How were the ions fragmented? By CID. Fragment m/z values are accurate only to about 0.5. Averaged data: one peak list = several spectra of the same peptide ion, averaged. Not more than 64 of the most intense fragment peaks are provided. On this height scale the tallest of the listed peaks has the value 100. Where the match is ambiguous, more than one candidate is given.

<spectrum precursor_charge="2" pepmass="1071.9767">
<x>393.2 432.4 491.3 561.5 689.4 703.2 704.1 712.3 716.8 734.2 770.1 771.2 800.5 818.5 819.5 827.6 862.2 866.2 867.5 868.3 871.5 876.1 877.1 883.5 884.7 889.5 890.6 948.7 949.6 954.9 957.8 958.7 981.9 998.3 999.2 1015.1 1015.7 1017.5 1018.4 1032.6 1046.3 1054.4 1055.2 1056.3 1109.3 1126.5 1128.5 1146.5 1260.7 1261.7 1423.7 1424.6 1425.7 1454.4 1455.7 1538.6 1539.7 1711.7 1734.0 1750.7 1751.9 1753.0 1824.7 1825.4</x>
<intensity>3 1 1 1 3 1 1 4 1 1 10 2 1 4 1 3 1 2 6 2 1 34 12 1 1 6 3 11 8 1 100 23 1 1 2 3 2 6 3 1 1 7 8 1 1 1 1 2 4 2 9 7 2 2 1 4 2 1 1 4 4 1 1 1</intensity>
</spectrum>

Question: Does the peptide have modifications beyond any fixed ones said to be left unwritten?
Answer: No reportable modification.

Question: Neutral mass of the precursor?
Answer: The m/z less the proton mass (1.00728), all multiplied by 2, is 2141.939 Da.

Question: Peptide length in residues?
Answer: The peptide is 18 residues long.

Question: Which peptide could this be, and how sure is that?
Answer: {"NDYPDDYNEKAEQELTAK": "99%"}

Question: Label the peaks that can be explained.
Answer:
m/z 689.4: y6
m/z 818.5: y7
m/z 889.5: y8
m/z 1017.5: y9
m/z 1146.5: y10
m/z 1260.7: y11
m/z 1423.7: y12
m/z 712.3: y12²⁺
m/z 1538.6: y13
m/z 770.1: y13²⁺
m/z 827.6: y14²⁺
m/z 1750.7: y15
m/z 876.1: y15²⁺
m/z 957.8: y16²⁺
m/z 1015.1: y17²⁺
m/z 393.2: b3
m/z 1711.7: b14
m/z 948.7: y16-H2O²⁺
m/z 866.2: b7-NH3
m/z 819.5: y7 isotope
m/z 890.6: y8 isotope
m/z 1018.4: y9 isotope
m/z 1261.7: y11 isotope
m/z 1424.6: y12 isotope
m/z 1539.7: y13 isotope

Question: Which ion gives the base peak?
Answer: m/z 957.8 is y16²⁺: the last 16 residues (YPDDYNEKAEQELTAK), charge 2+.

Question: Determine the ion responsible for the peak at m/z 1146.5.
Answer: The ion y10 accounts for m/z 1146.5: the last 10 residues (EKAEQELTAK), charge 1+.